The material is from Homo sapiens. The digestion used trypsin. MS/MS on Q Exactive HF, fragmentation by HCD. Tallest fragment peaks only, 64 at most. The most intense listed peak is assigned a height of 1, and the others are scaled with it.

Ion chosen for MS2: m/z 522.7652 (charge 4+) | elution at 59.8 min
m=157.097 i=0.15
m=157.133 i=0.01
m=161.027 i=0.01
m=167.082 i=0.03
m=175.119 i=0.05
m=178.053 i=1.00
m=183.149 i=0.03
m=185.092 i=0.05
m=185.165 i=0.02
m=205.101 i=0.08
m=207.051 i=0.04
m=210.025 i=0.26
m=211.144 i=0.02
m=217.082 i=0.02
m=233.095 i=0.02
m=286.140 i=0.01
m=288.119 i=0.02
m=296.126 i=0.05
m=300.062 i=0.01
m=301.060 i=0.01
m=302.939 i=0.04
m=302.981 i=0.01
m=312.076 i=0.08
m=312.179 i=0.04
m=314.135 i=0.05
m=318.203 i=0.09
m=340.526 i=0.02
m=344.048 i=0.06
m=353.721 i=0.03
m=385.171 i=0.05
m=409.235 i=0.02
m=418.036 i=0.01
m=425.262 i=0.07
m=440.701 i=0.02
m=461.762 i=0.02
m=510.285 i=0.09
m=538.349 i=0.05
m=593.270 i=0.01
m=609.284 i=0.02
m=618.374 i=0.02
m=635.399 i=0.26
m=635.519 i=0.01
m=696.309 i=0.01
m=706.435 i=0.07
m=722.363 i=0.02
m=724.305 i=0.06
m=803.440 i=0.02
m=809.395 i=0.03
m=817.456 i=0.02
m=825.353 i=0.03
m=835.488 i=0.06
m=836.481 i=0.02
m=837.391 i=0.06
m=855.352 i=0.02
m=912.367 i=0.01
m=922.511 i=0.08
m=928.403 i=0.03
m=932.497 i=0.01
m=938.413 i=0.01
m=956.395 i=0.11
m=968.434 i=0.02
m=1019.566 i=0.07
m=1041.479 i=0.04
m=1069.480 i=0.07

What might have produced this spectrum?
TMDYRGTMIPSEAPLLHR (firm, 99%)

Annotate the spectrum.
ion	m/z
y5	635.40
b8	956.40
y9^2	510.29
y5^2	318.20
y8	922.51
a2	205.10
y9	1019.57
b9	1069.48
y3	425.26
y6	706.44
b6	724.31
y4	538.35
internal PSE-18	296.13
internal PSE	314.14
y1	175.12
internal PSEA	385.17
y2	312.18
a9	1041.48
b7	825.35
a8	928.40
y6^2	353.72
b2	233.10
y5-17	618.37
internal SEA	288.12
y9^3	340.53
y7-18^2	409.24
y8^2	461.76
a6	696.31

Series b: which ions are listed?
b2, b6, b7, b8 and b9.

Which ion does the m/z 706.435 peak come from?
m/z 706.435 is labelled y6, which refers to the last 6 residues (APLLHR), charge 1+.

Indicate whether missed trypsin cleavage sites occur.
Number missed: 1, directly after R5.

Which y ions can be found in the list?
y1, y2, y3, y4, y5, y6, y8 and y9.